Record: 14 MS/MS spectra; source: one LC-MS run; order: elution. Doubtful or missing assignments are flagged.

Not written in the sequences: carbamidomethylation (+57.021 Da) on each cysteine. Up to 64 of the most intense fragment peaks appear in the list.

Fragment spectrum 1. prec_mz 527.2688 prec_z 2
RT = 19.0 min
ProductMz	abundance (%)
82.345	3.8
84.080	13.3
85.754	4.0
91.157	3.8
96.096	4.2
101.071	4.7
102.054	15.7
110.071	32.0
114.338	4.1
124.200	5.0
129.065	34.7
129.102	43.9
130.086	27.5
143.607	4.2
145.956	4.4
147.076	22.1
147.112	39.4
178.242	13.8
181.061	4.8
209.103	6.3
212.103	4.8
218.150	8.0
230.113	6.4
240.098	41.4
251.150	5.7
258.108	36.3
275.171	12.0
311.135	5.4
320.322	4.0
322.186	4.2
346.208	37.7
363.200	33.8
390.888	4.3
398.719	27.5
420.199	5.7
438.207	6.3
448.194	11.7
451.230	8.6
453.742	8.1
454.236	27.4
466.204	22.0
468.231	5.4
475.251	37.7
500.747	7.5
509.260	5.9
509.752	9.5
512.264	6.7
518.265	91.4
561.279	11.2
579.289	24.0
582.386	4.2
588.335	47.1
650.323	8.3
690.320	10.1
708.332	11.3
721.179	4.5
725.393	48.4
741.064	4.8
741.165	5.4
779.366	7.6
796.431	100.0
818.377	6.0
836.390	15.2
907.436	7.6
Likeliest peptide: [+42.0106]-SQAHIEAGAK - 0.85
Mods: acetylation on the N-terminus | Molecular formula: C44H72N14O16 | Precursor error: -1.9 ppm | Explained intensity: 85% | Backbone bonds with an ion: 8 of 9 | Residues the ladder does not order: S1-Q2
Identified fragments:
m/z 84.08: Imm-K-NH3
m/z 101.07: Imm-Q
m/z 102.05: a1
m/z 110.07: Imm-H
m/z 129.07: internal AG
m/z 129.10: y1-H2O
m/z 130.09: y1-NH3
m/z 147.11: y1
m/z 209.10: internal AH
m/z 218.15: y2
m/z 230.11: a2
m/z 240.10: b2-H2O
m/z 251.15: internal HI
m/z 258.11: b2
m/z 275.17: y3
m/z 311.14: b3-H2O
m/z 322.19: internal AHI
m/z 346.21: y4
m/z 363.20: y7²⁺
m/z 398.72: y8²⁺
m/z 438.21: a4
m/z 448.19: b4-H2O
m/z 451.23: internal AHIE
m/z 453.74: y9-H2O²⁺
m/z 454.24: y9-NH3²⁺
m/z 466.20: b4
m/z 475.25: y5
m/z 518.27: parent-H2O²⁺
m/z 561.28: b5-H2O
m/z 579.29: b5
m/z 588.34: y6
m/z 690.32: b6-H2O
m/z 708.33: b6
m/z 725.39: y7
m/z 779.37: b7
m/z 796.43: y8
m/z 818.38: b8-H2O
m/z 836.39: b8

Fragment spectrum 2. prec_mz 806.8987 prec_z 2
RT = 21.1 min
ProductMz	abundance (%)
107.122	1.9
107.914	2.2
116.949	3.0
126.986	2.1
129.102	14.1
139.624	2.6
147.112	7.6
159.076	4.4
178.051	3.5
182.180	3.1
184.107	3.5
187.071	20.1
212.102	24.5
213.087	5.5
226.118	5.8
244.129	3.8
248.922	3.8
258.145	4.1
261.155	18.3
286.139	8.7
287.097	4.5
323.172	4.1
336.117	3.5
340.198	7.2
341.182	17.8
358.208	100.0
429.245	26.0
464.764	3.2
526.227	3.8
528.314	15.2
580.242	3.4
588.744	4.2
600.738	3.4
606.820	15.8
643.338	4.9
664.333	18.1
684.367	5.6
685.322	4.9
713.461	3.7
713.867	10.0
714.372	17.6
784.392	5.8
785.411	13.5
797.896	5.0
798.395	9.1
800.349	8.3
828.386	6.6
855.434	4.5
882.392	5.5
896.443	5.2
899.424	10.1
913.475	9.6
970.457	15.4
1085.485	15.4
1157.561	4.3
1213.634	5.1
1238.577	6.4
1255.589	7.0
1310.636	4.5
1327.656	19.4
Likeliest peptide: DAVN[+0.9840]GNKQAADVAPNK - 0.60; or DAVNGN[+0.9840]KQAADVAPNK - 0.35
The fragments leave the site open.
Identified fragments (first sequence):
m/z 129.10: y1-H2O
m/z 147.11: y1
m/z 159.08: a2
m/z 184.11: internal PN-CO
m/z 187.07: b2
m/z 212.10: internal PN
m/z 244.13: y2-NH3
m/z 258.15: a3
m/z 261.16: y2
m/z 286.14: b3
m/z 287.10: internal N[+0.9840]GN
m/z 340.20: y3-H2O
m/z 341.18: y3-NH3
m/z 358.21: y3
m/z 429.25: y4
m/z 528.31: y5
m/z 606.82: y12²⁺
m/z 643.34: y6
m/z 664.33: y13²⁺
m/z 713.87: y14²⁺
m/z 714.37: y7
m/z 785.41: y8
m/z 797.90: parent-H2O²⁺
m/z 798.40: parent-H2O²⁺ isotope
m/z 828.39: b8
m/z 882.39: b9-NH3
m/z 896.44: y9-NH3
m/z 899.42: b9
m/z 913.48: y9
m/z 970.46: b10
m/z 1085.49: b11
m/z 1255.59: b13
m/z 1310.64: y13-NH3
m/z 1327.66: y13

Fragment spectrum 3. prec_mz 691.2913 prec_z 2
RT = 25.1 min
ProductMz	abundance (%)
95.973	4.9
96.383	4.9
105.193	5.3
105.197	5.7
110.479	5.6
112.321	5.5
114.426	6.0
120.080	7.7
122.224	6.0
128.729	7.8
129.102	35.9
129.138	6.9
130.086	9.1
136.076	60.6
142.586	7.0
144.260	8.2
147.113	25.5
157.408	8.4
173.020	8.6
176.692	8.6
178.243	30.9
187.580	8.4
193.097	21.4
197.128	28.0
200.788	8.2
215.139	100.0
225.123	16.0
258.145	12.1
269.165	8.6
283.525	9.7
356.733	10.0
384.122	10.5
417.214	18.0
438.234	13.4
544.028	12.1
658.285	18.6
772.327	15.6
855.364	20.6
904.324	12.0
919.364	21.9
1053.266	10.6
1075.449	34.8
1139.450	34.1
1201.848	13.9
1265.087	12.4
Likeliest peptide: EIGYM[+15.9949]NGM[+31.9898]YQK - 0.90
Mods: oxidation on M5 and dioxidation on M8 | Molecular formula: C58H88N14O21S2 | Precursor error: -0.7 ppm | Explained intensity: 58% | Backbone bonds with an ion: 6 of 10 | Residues the ladder does not order: E1-I2, G3-Y4, G7-M8, Y9-Q10
Identified fragments:
m/z 129.10: y1-H2O
m/z 130.09: y1-NH3
m/z 136.08: Imm-Y
m/z 147.11: y1
m/z 215.14: a2
m/z 225.12: b2-H2O
m/z 258.15: y2-NH3
m/z 384.12: internal GM[+31.9898]Y
m/z 438.23: y3
m/z 658.29: y5
m/z 772.33: y6
m/z 855.36: y7-CH4SO
m/z 919.36: y7
m/z 1075.45: y9-CH4SO
m/z 1139.45: y9

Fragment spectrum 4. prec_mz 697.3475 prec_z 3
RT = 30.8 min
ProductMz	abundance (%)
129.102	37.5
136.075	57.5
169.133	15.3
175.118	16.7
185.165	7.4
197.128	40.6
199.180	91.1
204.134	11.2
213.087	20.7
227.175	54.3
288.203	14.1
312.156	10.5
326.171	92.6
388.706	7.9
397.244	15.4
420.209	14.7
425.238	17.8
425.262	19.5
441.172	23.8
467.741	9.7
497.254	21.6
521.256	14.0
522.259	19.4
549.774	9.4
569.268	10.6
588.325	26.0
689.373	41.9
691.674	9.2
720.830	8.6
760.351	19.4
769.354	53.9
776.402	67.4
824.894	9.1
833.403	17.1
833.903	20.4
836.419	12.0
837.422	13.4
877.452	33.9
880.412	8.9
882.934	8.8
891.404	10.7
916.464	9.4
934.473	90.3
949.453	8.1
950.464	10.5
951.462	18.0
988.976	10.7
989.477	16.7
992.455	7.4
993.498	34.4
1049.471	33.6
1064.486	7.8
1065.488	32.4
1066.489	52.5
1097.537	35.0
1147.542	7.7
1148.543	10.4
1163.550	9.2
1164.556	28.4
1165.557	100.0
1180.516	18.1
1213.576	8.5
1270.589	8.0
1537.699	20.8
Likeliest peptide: [+26.0157]-LGEVKPGNGDYGTSTYHIR - 0.85
Mods: an acetaldehyde adduct on the N-terminus | Precursor error: -1.0 ppm | Explained intensity: 52% | Backbone bonds with an ion: 14 of 18 | Residues the ladder does not order: L1-G2, G7-D10
Identified fragments:
m/z 136.08: Imm-Y
m/z 169.13: a2
m/z 175.12: y1
m/z 197.13: b2
m/z 288.20: y2
m/z 326.17: b3
m/z 388.71: y6²⁺
m/z 397.24: a4
m/z 425.24: b4
m/z 425.26: y3
m/z 441.17: internal PGNGD
m/z 467.74: y8²⁺
m/z 497.25: b10²⁺
m/z 588.33: y4
m/z 689.37: y5
m/z 691.67: parent-NH3³⁺
m/z 720.83: y13²⁺
m/z 760.35: y14-H2O²⁺
m/z 769.35: y14²⁺
m/z 776.40: y6
m/z 877.45: y7
m/z 882.93: y16²⁺
m/z 916.46: y8-H2O
m/z 934.47: y8
m/z 949.45: b18-H2O²⁺
m/z 993.50: b10
m/z 1097.54: y9
m/z 1213.58: b12
m/z 1537.70: y14

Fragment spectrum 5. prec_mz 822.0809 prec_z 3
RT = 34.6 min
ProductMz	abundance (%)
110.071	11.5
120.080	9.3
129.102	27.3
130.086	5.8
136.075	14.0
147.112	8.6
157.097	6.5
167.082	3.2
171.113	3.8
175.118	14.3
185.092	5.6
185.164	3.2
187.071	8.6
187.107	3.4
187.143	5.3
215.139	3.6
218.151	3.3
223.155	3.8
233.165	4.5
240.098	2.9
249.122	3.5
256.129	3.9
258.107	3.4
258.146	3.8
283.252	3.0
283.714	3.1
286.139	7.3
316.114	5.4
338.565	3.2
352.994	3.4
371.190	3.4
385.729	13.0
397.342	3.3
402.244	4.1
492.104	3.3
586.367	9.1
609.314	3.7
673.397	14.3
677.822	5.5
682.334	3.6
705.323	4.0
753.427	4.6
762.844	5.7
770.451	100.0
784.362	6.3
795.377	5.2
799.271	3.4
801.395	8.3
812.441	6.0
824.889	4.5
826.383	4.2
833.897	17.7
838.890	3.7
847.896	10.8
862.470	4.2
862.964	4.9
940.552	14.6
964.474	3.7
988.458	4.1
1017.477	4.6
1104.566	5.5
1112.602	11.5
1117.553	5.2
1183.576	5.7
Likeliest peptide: VGEEYYKHW[+31.9898]KGDGIPSAIINR - 0.85
Mods: dioxidation on W9 | Molecular formula: C111H166N30O34 | Precursor error: +1.1 ppm | Explained intensity: 65% | Backbone bonds with an ion: 11 of 20 | Residues the ladder does not order: V1-G2, E4-Y6, K7-K10, G13-I14, A17-I18, I19-N20
Identified fragments:
m/z 110.07: Imm-H
m/z 129.10: a2
m/z 136.08: Imm-Y
m/z 157.10: b2
m/z 167.08: internal PS-H2O
m/z 171.11: internal GI
m/z 175.12: y1
m/z 185.09: internal PS
m/z 187.07: internal GE
m/z 256.13: internal PSA
m/z 258.15: a3
m/z 286.14: b3
m/z 316.11: internal GEE
m/z 385.73: y7²⁺
m/z 402.24: y3
m/z 586.37: y5
m/z 673.40: y6
m/z 705.32: b11²⁺
m/z 753.43: y7-NH3
m/z 762.84: b12²⁺
m/z 770.45: y7
m/z 838.89: b14-H2O²⁺
m/z 847.90: b14²⁺
m/z 862.47: y15²⁺
m/z 862.96: y15²⁺ isotope
m/z 940.55: y9
m/z 988.46: b8-H2O
m/z 1112.60: y11

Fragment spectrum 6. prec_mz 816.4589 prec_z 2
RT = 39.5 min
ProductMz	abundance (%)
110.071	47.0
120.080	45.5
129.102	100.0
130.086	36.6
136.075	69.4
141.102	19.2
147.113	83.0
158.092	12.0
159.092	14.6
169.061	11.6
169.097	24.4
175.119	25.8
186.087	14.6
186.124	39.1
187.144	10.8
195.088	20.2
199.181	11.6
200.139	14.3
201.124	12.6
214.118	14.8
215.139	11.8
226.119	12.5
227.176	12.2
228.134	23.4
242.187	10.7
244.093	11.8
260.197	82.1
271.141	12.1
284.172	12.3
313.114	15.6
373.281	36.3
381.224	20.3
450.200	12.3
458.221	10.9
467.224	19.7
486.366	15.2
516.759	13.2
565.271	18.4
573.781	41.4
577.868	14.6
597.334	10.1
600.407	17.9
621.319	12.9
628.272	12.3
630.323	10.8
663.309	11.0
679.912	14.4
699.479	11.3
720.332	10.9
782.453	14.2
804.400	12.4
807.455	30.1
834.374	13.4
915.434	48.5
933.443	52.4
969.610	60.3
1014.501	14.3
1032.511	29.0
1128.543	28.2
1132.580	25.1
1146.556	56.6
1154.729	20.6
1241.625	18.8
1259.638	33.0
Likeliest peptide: unidentified

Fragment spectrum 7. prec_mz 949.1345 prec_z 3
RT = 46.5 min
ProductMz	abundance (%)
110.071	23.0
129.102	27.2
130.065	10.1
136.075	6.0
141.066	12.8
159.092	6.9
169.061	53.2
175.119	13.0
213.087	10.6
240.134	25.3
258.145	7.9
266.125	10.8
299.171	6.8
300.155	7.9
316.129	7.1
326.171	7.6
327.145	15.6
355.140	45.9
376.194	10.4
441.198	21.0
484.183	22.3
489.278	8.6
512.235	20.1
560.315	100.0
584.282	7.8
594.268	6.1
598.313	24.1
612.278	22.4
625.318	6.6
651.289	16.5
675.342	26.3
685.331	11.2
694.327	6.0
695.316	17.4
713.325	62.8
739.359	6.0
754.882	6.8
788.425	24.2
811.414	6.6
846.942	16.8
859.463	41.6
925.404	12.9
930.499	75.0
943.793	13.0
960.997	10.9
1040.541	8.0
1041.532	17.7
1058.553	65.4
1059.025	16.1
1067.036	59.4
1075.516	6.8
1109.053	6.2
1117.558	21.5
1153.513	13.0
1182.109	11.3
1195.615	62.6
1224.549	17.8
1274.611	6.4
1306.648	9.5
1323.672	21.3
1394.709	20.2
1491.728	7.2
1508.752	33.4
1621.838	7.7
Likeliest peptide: T[-18.0106]GWERTPDLDAINAQHQAALDALNSR - 0.70; or TGWE[-18.0106]RTPDLDAINAQHQAALDALNSR - 0.15
The fragments leave the site open.
From protein: Cell envelope biogenesis protein OmpA (CTM46_03910, A0A2D3LJ78) | Protein positions: 219-244
Identified fragments (first sequence):
m/z 110.07: Imm-H
m/z 141.07: b2
m/z 159.09: Imm-W
m/z 175.12: y1
m/z 213.09: internal PD
m/z 266.13: internal QH
m/z 299.17: internal AIN
m/z 300.16: internal LDA
m/z 316.13: internal WE
m/z 326.17: internal PDL
m/z 327.15: b3
m/z 376.19: y3
m/z 441.20: internal PDLD
m/z 489.28: y4
m/z 512.24: internal PDLDA
m/z 560.32: y5
m/z 598.31: y11²⁺
m/z 625.32: internal PDLDAI
m/z 675.34: y6
m/z 754.88: y14²⁺
m/z 788.43: y7
m/z 846.94: y16²⁺
m/z 859.46: y8
m/z 930.50: y9
m/z 961.00: y18²⁺
m/z 1040.54: y10-H2O
m/z 1041.53: y10-NH3
m/z 1058.55: y10
m/z 1067.04: y20²⁺
m/z 1109.05: y21-NH3²⁺
m/z 1117.56: y21²⁺
m/z 1195.62: y11
m/z 1306.65: y12-NH3
m/z 1323.67: y12
m/z 1394.71: y13
m/z 1491.73: y14-NH3
m/z 1508.75: y14
m/z 1621.84: y15

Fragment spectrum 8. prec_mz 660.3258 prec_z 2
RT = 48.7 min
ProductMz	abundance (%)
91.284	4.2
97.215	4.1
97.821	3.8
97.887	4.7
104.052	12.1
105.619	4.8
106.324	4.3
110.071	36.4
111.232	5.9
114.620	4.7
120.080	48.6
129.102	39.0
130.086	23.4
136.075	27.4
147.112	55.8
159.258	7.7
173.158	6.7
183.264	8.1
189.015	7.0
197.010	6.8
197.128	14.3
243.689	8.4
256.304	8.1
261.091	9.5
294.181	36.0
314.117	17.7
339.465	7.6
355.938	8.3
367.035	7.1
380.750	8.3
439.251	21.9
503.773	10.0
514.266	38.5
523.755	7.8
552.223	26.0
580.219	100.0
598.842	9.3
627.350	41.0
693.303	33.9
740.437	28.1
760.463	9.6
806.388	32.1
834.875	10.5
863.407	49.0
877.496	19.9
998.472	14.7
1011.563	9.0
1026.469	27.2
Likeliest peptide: [-18.0106]-EAMEHILGYFK - 0.70
Identified fragments:
m/z 104.05: Imm-M
m/z 110.07: Imm-H
m/z 120.08: Imm-F
m/z 129.10: y1-H2O
m/z 130.09: y1-NH3
m/z 136.08: Imm-Y
m/z 147.11: y1
m/z 261.09: internal ME
m/z 294.18: y2
m/z 314.12: b3
m/z 439.25: y7²⁺
m/z 503.77: y8²⁺
m/z 514.27: y4
m/z 552.22: a5
m/z 580.22: b5
m/z 627.35: y5
m/z 693.30: b6
m/z 740.44: y6
m/z 806.39: b7
m/z 863.41: b8
m/z 877.50: y7
m/z 998.47: a9
m/z 1026.47: b9

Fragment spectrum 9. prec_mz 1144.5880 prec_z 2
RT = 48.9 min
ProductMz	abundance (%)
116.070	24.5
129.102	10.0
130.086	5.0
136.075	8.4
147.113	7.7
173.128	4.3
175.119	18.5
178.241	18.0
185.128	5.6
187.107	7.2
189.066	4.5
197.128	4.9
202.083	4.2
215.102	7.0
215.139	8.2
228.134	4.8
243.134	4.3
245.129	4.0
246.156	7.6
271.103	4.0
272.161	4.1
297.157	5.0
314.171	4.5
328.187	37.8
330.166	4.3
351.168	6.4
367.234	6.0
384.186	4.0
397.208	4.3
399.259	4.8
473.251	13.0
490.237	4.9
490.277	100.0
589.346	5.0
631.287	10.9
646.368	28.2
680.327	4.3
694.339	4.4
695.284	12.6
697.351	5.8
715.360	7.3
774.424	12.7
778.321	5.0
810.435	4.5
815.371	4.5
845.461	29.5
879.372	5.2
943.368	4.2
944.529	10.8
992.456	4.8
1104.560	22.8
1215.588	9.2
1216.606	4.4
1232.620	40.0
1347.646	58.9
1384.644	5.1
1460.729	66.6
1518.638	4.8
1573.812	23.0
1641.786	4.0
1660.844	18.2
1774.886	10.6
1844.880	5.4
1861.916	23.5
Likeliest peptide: LAE[+14.0157]VSNSIIDQCVAQGVPFAR - 0.90
Mods: methylation on E3 | Molecular formula: C99H162N28O32S | Precursor error: -0.7 ppm | Explained intensity: 75% | Backbone bonds with an ion: 18 of 20 | From protein: succinate dehydrogenase (sdhA, A0A0S3UKA6) | Protein positions: 118-138 | Residues the ladder does not order: L1-A2, P18-F19
Identified fragments:
m/z 175.12: y1
m/z 185.13: b2
m/z 187.11: internal VS
m/z 197.13: internal VP
m/z 202.08: internal SN
m/z 215.10: internal AE[+14.0157]
m/z 215.14: internal E[+14.0157]V-CO
m/z 243.13: internal E[+14.0157]V
m/z 245.13: internal PF
m/z 246.16: y2
m/z 314.17: internal AE[+14.0157]V
m/z 328.19: b3
m/z 330.17: internal E[+14.0157]VS
m/z 473.25: y4-NH3
m/z 490.28: y4
m/z 589.35: y5
m/z 646.37: y6
m/z 697.35: b7-H2O
m/z 715.36: b7
m/z 774.42: y7
m/z 810.44: b8-H2O
m/z 845.46: y8
m/z 944.53: y9
m/z 1104.56: y10
m/z 1215.59: y11-NH3
m/z 1232.62: y11
m/z 1347.65: y12
m/z 1460.73: y13
m/z 1573.81: y14
m/z 1660.84: y15
m/z 1774.89: y16
m/z 1844.88: y17-NH3
m/z 1861.92: y17

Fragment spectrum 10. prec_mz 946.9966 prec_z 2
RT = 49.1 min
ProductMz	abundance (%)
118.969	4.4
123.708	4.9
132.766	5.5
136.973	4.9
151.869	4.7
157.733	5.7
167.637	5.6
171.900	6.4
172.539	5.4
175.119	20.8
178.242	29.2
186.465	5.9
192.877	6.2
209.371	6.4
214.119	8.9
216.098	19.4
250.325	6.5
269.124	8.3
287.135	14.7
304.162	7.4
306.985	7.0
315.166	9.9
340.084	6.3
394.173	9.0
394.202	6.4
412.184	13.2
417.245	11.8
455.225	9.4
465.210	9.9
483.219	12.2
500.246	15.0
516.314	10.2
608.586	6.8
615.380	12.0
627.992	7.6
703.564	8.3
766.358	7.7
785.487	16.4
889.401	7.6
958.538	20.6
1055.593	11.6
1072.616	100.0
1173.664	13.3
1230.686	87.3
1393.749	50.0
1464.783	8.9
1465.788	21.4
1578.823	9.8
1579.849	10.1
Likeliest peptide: GGVTNAYGTPW[+3.9949]GLVVLER - 0.90
Mods: oxidation to kynurenine on W11 | Molecular formula: C85H133N23O26 | Precursor error: -0.3 ppm | Explained intensity: 68% | Backbone bonds with an ion: 13 of 17 | Residues the ladder does not order: G1-V3, P10-W11, G12-L13
Identified fragments:
m/z 175.12: y1
m/z 214.12: b3
m/z 216.10: internal TN
m/z 287.14: y2-NH3
m/z 304.16: y2
m/z 315.17: b4
m/z 412.18: b5-NH3
m/z 417.25: y3
m/z 483.22: b6-NH3
m/z 500.25: b6
m/z 516.31: y4
m/z 615.38: y5
m/z 785.49: y7
m/z 958.54: y8-NH3
m/z 1055.59: y9-NH3
m/z 1072.62: y9
m/z 1173.66: y10
m/z 1230.69: y11
m/z 1393.75: y12
m/z 1464.78: y13
m/z 1578.82: y14

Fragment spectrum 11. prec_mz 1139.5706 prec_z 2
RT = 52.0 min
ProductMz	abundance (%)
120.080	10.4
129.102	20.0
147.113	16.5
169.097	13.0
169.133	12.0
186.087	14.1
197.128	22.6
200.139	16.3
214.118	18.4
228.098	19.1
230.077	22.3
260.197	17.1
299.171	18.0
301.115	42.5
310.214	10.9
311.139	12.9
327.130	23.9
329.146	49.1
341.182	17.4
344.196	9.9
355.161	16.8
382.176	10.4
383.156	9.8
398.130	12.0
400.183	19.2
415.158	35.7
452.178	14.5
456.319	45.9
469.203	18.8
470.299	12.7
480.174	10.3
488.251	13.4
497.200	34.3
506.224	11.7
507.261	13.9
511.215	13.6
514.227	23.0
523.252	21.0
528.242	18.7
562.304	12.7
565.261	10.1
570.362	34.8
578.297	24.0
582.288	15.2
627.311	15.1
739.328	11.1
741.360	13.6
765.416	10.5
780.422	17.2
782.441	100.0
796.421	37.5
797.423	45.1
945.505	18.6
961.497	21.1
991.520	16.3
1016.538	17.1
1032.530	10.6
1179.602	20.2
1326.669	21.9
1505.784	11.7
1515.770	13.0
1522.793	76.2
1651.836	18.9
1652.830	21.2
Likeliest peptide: no reliable match

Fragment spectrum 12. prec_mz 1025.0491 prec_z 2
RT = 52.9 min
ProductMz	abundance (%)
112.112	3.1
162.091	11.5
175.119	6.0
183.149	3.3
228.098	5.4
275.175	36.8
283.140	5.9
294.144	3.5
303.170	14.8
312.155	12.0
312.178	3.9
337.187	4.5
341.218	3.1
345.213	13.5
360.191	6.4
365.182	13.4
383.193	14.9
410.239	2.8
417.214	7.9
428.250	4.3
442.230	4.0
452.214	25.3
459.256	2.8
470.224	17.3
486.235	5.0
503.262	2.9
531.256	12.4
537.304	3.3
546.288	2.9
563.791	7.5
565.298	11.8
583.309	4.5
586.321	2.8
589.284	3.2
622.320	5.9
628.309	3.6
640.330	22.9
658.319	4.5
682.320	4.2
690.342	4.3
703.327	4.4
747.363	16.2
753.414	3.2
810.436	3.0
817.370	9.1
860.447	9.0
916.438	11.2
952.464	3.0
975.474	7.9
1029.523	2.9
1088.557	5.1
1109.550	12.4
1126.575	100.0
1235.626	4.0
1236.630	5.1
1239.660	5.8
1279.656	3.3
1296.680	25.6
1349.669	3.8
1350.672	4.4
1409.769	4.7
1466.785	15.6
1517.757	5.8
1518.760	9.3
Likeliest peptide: [-18.0106]-EISASLGLGIPIVNNYNHR - 0.75
Identified fragments:
m/z 175.12: y1
m/z 294.14: b3-H2O
m/z 312.16: b3
m/z 312.18: y2
m/z 341.22: internal LGLG
m/z 365.18: b4-H2O
m/z 383.19: b4
m/z 442.23: a5
m/z 452.21: b5-H2O
m/z 470.22: b5
m/z 563.79: y9²⁺
m/z 565.30: b6-H2O
m/z 583.31: b6
m/z 589.28: y4
m/z 622.32: b7-H2O
m/z 640.33: b7
m/z 703.33: y5
m/z 753.41: b8
m/z 810.44: b9
m/z 817.37: y6
m/z 916.44: y7
m/z 1029.52: y8
m/z 1109.55: y9-NH3
m/z 1126.58: y9
m/z 1239.66: y10
m/z 1279.66: y11-NH3
m/z 1296.68: y11
m/z 1409.77: y12
m/z 1466.79: y13

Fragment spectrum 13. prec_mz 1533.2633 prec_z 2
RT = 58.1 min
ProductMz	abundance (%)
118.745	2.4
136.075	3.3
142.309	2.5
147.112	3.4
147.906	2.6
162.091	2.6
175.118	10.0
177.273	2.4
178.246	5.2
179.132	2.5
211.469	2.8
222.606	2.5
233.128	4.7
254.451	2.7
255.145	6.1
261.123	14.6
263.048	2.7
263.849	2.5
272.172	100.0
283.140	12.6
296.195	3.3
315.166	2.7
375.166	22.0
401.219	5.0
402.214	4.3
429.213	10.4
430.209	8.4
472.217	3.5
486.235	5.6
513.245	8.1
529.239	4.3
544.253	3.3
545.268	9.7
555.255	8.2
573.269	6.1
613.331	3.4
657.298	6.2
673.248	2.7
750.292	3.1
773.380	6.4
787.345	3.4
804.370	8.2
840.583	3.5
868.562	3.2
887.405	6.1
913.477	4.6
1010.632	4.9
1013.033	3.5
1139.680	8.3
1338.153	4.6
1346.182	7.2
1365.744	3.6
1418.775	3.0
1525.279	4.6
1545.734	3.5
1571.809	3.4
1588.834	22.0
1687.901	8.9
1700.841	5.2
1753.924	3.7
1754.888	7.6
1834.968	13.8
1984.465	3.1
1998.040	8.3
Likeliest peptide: [+26.0157]-YANPGQFTYYFVGNYDEAALRPLIEK - 0.90
Mods: an acetaldehyde adduct on the N-terminus | Precursor error: +4.9 ppm | Explained intensity: 41% | Backbone bonds with an ion: 14 of 25 | Residues the ladder does not order: Y1-A2, T8-Y9, G13-D16, L20-E25
Identified fragments:
m/z 136.08: Imm-Y
m/z 147.11: y1
m/z 162.09: a1
m/z 233.13: a2
m/z 261.12: b2
m/z 283.14: internal ANP
m/z 375.17: b3
m/z 430.21: internal PGQF
m/z 472.22: b4
m/z 529.24: b5
m/z 573.27: internal YYFV
m/z 657.30: b6
m/z 787.35: b7-NH3
m/z 804.37: b7
m/z 868.56: y7
m/z 887.41: b8-H2O
m/z 1010.63: y9
m/z 1139.68: y10
m/z 1346.18: y23²⁺
m/z 1571.81: y14-NH3
m/z 1588.83: y14
m/z 1687.90: y15
m/z 1834.97: y16
m/z 1998.04: y17

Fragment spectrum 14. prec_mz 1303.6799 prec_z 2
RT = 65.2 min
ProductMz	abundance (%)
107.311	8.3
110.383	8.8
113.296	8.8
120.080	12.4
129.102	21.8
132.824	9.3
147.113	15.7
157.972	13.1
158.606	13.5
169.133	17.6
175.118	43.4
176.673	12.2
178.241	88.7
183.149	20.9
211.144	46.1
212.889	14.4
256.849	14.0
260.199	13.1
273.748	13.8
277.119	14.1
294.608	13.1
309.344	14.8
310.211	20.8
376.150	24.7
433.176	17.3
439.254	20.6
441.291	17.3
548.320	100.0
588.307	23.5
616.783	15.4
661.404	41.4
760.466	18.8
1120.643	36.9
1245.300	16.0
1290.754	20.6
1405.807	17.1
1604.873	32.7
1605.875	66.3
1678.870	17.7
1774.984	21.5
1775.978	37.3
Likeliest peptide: YDPLVENGIAEN[+0.9840]AVFNVVLPYIR - 0.85; or YDPLVEN[+0.9840]GIAENAVFNVVLPYIR - 0.10
The fragments leave the site open.
Mods: deamidation on N12 | Molecular formula: C121H184N28O36 | Precursor error: +0.9 ppm | Explained intensity: 55% | Backbone bonds with an ion: 11 of 22 | Residues the ladder does not order: Y1-P3, L4-V5, E6-N7, G8-I9, A10-E11, A13-V14, F15-V17, P20-I22
Identified fragments (first sequence):
m/z 120.08: Imm-F
m/z 175.12: y1
m/z 183.15: internal PL-CO
m/z 211.14: internal PL
m/z 310.21: internal PLV
m/z 376.15: b3
m/z 439.25: internal PLVE
m/z 548.32: y4
m/z 588.31: b5
m/z 661.40: y5
m/z 760.47: y6
m/z 1120.64: y9
m/z 1290.75: y11
m/z 1405.81: y12
m/z 1605.88: y14
m/z 1775.98: y16

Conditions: Species of origin: Prevotella intermedia ATCC 25611 = DSM 20706. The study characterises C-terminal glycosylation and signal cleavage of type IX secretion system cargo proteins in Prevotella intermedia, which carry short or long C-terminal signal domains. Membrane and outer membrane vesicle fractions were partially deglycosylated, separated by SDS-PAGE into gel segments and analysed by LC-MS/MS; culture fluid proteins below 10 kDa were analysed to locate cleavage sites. Cleavage enzyme: trypsin. The data come from Orbitrap Fusion Lumos.